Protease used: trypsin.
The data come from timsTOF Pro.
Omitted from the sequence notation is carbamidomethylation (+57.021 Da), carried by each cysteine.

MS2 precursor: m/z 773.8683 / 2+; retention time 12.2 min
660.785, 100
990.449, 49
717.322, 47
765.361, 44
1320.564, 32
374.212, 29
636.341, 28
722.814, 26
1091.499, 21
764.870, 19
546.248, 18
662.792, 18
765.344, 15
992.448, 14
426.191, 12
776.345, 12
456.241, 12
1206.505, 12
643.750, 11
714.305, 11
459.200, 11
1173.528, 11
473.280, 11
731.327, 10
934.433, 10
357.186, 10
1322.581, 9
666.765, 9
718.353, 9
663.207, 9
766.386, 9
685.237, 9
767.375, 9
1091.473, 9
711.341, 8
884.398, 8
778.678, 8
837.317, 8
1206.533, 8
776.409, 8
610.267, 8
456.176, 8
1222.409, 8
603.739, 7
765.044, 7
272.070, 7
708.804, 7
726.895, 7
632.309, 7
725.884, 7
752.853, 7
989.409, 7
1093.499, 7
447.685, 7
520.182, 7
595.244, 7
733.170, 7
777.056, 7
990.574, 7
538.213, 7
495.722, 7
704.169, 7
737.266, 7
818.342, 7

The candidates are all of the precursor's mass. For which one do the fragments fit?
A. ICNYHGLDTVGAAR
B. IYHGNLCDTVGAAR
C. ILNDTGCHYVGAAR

Final answer: C, ILNDTGCHYVGAAR.

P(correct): 99%
Peak identities: 357.186 [y4-17], 374.212 [y4], 447.685 [b8-17^2], 456.241 [b4], 473.280 [y5], 495.722 [y9^2], 546.248 [y10^2], 595.244 [y11-17^2], 636.341 [y6], 660.785 [y12^2], 717.322 [y13^2], 764.870 [parent-18^2], 765.361 [parent-17^2], 990.449 [y9], 1091.499 [y10], 1173.528 [b10], 1206.533 [y11], 1320.564 [y12]